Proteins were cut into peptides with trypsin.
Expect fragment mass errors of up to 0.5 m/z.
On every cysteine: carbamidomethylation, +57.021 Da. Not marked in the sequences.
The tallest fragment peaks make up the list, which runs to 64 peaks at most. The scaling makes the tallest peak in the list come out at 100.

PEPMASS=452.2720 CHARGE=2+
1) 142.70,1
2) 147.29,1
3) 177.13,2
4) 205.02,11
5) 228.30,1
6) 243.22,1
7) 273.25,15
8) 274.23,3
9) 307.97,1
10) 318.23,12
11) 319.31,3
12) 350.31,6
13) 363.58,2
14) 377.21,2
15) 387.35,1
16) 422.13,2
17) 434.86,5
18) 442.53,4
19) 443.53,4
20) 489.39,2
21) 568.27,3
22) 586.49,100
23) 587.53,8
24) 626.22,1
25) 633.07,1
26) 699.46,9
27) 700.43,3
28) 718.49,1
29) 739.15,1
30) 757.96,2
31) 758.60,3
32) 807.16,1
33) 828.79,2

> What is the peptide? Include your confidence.
FGLPTGAIK [secure]

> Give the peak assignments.
- 205.02: b2+
- 318.23: b3+
- 350.31: y7++
- 568.27: y6-H2O+
- 586.49: y6+
- 587.53: y6+ 13C
- 699.46: y7+
- 700.43: y7+ 13C